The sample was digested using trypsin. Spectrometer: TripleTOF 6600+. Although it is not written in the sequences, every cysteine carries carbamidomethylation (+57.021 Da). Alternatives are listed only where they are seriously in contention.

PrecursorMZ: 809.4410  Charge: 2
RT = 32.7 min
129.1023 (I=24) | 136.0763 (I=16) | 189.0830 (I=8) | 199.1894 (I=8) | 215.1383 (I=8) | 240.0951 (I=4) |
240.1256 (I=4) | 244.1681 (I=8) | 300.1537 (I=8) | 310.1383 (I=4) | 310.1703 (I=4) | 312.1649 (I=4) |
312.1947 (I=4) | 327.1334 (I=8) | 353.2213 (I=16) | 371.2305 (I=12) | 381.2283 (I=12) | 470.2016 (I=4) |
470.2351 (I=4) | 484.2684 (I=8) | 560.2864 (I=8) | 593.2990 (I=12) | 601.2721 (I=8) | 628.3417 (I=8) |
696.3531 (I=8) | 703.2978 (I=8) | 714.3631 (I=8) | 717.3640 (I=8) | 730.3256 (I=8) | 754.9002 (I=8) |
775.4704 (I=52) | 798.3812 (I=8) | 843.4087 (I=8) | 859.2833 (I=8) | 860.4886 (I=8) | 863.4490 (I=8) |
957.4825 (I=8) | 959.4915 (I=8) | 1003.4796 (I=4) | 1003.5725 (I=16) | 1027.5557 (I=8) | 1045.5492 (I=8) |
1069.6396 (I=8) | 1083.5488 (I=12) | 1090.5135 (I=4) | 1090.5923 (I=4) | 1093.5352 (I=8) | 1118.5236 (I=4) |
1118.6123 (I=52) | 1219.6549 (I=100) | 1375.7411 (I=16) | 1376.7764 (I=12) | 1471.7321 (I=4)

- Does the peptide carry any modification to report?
  No modifications to list.

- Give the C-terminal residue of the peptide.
  Lysine, K.

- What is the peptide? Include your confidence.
  1. ELGVTDDIPLTVFAK (firm)

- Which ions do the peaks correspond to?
  y7+ 775.4704 | y9+ 1003.5725 | y10+ 1118.6123 | y11+ 1219.6549 | y13+ 1375.7411 | b3+ 300.1537 | b7+ 730.3256 | b8+ 843.4087 | y1-H2O+ 129.1023 | a2+ 215.1383 | int(LGVT) 371.2305

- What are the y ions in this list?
  y7, y9, y10, y11 and y13.

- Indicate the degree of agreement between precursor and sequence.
  Computed m/z 809.4403, giving +0.8 ppm error.

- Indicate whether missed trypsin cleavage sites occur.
  Missed cleavages: none.

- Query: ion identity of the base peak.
  You are looking at y11+ at m/z 1219.6549, which corresponds to the last 11 residues (TDDIPLTVFAK), charge 1+.